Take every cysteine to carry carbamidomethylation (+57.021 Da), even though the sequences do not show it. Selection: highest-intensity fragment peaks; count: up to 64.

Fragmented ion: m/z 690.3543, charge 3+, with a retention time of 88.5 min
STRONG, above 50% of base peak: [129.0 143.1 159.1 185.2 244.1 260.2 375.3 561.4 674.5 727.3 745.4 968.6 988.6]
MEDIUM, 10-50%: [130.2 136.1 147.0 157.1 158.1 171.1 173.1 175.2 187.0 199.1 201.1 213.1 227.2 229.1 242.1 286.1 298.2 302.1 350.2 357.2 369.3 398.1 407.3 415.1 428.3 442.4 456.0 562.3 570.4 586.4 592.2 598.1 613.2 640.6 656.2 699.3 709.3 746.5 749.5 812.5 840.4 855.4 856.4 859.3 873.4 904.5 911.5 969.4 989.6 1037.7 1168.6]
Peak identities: y1-H2O 129.0, y1 147.0, immonium W 159.1, y2-H2O 242.1, y2 260.2, y3-H2O 357.2, y3 375.3, b10^2 456.0, y4 561.4, y4 isotope 562.3, b7 656.2, y5 674.5, b8 727.3, y6 745.4, y6 isotope 746.5, b9 840.4, y7-H2O 855.4, y7 873.4, b10 911.5, b11 968.6, b11 isotope 969.4, y8 988.6, y8 isotope 989.6
Suggested sequence: GGGIHM(ox)SALAGIDQALWDLK - 99%
Formula: C91H145N25O28S
Error: -0.0 ppm
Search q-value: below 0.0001
From protein: Mandelate racemase/muconate lactonizing protein (Galactonate dehydratase) (MSMEI_6017, I7GG66)
Taxon: Mycolicibacterium smegmatis
Precursor neutral mass: 2068.041 Da
Residues whose order the peaks leave open: G1-S7

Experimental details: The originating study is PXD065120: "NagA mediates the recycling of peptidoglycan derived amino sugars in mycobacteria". The material is from Mycolicibacterium smegmatis. Digest: trypsin. For these measurements the instrument was Orbitrap Fusion. Fragment tolerance: 0.5 m/z.